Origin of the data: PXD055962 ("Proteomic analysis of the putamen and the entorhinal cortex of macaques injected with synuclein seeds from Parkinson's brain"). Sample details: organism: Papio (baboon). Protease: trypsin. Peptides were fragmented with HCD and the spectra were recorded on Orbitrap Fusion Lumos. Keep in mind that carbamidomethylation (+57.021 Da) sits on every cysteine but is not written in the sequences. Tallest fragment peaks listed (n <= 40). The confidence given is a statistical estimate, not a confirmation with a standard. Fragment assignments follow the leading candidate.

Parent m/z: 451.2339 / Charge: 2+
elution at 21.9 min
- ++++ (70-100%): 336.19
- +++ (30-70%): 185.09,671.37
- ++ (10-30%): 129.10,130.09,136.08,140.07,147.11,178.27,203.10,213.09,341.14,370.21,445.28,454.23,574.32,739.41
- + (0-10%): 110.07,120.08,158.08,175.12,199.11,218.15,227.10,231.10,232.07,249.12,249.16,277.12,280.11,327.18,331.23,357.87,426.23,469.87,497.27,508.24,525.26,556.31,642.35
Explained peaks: 147.11 = y1 | 218.15 = y2 | 331.23 = y3 | 445.28 = y4 | 574.32 = y5 | 671.37 = y6 | 336.19 = y6 2+ | 231.10 = b2 | 129.10 = y1-H2O | 130.09 = y1-NH3 | 556.31 = y5-H2O | 327.18 = y6-H2O 2+ | 213.09 = b2-H2O | 203.10 = a2 | 199.11 = int. TP | 227.10 = int. PE | 341.14 = int. PEN | 454.23 = int. PENL | 525.26 = int. PENLA
Peptide call: ETPENLAK
Estimated probability: 0.99
Close rivals: none
Matched intensity: 63% | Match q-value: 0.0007 | From protein: Phenylalanine--tRNA ligase beta subunit (FARSB, A0A8I5N3V5) | Measured neutral mass: 900.453 Da | Stretches of unproven order: E1-T2